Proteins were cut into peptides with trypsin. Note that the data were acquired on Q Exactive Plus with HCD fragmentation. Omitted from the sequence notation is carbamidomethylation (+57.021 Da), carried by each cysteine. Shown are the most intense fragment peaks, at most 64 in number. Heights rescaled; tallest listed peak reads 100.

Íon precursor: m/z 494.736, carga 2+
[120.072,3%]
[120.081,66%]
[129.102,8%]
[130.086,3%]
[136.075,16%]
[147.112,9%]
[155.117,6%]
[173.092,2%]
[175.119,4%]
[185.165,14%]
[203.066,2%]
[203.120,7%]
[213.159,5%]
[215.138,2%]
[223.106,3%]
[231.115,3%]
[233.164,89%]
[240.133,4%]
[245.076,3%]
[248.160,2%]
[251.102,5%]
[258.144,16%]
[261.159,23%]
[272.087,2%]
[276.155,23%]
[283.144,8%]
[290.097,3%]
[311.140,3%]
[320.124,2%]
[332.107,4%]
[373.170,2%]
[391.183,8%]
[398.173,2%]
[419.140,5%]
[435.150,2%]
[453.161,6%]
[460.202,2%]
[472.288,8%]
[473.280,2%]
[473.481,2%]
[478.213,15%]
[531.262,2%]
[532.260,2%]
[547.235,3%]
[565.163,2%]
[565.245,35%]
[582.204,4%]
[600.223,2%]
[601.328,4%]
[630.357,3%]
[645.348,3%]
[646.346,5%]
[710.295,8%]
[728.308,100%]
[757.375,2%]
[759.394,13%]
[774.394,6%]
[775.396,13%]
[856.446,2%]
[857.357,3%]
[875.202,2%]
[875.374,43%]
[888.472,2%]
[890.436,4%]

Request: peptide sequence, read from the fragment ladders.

The precursor sits at m/z 494.736 with charge 2+, so the neutral mass is 987.457 Da.

y ions: C-terminus first, starting mass water plus a proton (19.018):
y1 147.112: +128.094 = K
y2 276.155: +129.043 = E
y3 391.183: +115.028 = D
y4 478.213: +87.030 = S
y5 565.245: +87.032 = S
y6 728.308: +163.063 = Y
y7 875.374: +147.066 = F
Step from the final y ion to the whole peptide (MH+): 113.09 = L/I

The assignment is IFYSSDEK, and calculation gives its mass as 987.455 Da. These steps cannot tell L from I.

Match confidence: 0.99
Annotated peaks:
* 120.081 = imm(F)
* 129.102 = y1-H2O
* 130.086 = y1-NH3
* 136.075 = imm(Y)
* 147.112 = y1
* 203.066 = int SD
* 223.106 = int YS-CO
* 233.164 = a2
* 245.076 = int DE
* 251.102 = int YS
* 258.144 = y2-H2O
* 261.159 = b2
* 272.087 = int SSD-H2O
* 276.155 = y2
* 283.144 = int FY-CO
* 290.097 = int SSD
* 311.140 = int FY
* 332.107 = int SDE
* 373.170 = y3-H2O
* 391.183 = y3
* 419.140 = int SSDE
* 453.161 = int YSSD
* 460.202 = y4-H2O
* 478.213 = y4
* 547.235 = y5-H2O
* 565.245 = y5
* 710.295 = y6-H2O
* 728.308 = y6
* 857.357 = y7-H2O
* 875.374 = y7